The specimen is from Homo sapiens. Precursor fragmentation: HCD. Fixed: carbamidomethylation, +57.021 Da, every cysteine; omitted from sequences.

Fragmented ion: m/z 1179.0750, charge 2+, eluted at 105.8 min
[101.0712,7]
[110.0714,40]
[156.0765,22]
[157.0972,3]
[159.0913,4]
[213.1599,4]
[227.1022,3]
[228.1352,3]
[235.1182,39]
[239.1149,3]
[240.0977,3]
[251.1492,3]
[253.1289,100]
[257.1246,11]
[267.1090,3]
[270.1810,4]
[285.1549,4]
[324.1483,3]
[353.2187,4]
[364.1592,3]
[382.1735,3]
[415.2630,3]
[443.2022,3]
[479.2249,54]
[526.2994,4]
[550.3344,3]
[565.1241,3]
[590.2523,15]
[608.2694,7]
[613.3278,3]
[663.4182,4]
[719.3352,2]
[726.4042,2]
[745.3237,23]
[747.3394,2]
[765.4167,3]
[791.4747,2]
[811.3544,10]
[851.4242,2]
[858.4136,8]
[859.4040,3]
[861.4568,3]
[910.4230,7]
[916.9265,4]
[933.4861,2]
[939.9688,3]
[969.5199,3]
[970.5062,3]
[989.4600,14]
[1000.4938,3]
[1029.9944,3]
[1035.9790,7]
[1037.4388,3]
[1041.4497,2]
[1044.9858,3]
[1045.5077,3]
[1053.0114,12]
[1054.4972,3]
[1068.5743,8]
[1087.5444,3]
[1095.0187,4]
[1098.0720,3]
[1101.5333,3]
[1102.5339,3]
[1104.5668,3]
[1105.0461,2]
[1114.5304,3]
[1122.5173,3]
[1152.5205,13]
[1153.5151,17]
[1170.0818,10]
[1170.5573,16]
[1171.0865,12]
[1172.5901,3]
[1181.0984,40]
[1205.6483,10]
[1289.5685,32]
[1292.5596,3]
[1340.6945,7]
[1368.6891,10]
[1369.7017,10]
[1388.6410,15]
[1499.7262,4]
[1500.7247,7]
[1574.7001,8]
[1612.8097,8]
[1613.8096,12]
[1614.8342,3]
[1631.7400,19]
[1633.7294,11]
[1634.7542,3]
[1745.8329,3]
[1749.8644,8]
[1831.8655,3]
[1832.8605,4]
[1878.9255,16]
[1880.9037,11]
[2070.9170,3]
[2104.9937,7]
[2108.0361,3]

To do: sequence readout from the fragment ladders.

Precursor m/z 1179.0750, charge 2+, neutral mass 2356.135 Da.

The y-ion series, read from the C-terminus, with a start of 19.018 (water plus a proton):
y1 156.0765: +137.0587 = H
y2 253.1289: +97.0524 = P
y3 382.1735: +129.0446 = E
y4 479.2249: +97.0514 = P
y5 608.2694: +129.0445 = E
y6 745.3237: +137.0543 = H
y7 858.4136: +113.0899 = L/I
y8 989.4600: +131.0464 = M
y9 1152.5205: +163.0605 = Y
y10 1289.5685: +137.0480 = H
y11 1388.6410: +99.0725 = V
y13 1631.7400: +243.0990 = a gap (could be D + Q, or E + N, or G + W, in either order)
y15 1831.8655: +200.1255 = a gap (could be L/I + S, or T + V, in either order)
Subtracting the last y ion from MH+: 525.28 = a gap, left open

For the b series, read from the N-terminus and start from a proton (1.007):
b? 270.1810: +269.1737 = a gap (could be L/I + R, in either order)
b? 526.2994: +256.1184 = perhaps Q + Q
b? 613.3278: +87.0284 = S
b? 726.4042: +113.0764 = L/I
b? 969.5199: +243.1157 = a gap (could be D + K, or G + W, or R + S, in either order)
b? 1068.5743: +99.0544 = V
b? 1205.6483: +137.0740 = H
b? 1878.9255: +673.2772 = a gap, left open

These singly charged ions give only part of the sequence: <269.1737><256.1184>SL<243.1157>VHYMLHEPEPH. Any L could be I.

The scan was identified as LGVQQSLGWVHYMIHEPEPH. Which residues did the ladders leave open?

- LGV: calculated 269.174, observed 269.1737
- QQ: calculated 256.117, observed 256.1184
- GW: calculated 243.101, observed 243.1157
Calculated mass 2356.142 Da; observed 2356.135 Da.

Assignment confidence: secure
What each peak is:
101.0712  immonium Q
110.0714  immonium H
156.0765  y1
157.0972  int(GV)
159.0913  immonium W
227.1022  int(EP)
228.1352  int(VQ)
235.1182  y2-H2O
239.1149  int(HE-CO)
251.1492  int(IH)
253.1289  y2
257.1246  int(QQ)
267.1090  int(HE)
270.1810  b3
285.1549  int(GVQ)
364.1592  y3-H2O
382.1735  y3
479.2249  y4
526.2994  b5
590.2523  y5-H2O
608.2694  y5
613.3278  b6
726.4042  b7
745.3237  y6
765.4167  b8-H2O
858.4136  y7
939.9688  b16++
969.5199  b9
989.4600  y8
1035.9790  y17-NH3++
1053.0114  b18++
1068.5743  b10
1101.5333  b19++
1122.5173  y19++
1152.5205  y9
1153.5151  y9 iso1
1170.0818  precursor-H2O++
1170.5573  precursor-NH3++
1205.6483  b11
1289.5685  y10
1368.6891  b12
1369.7017  b12 iso1
1388.6410  y11
1499.7262  b13
1574.7001  y12
1612.8097  b14
1613.8096  b14 iso1
1631.7400  y13
1749.8644  b15
1831.8655  y15
1832.8605  y15 iso1
1878.9255  b16
2070.9170  y17-NH3
2104.9937  b18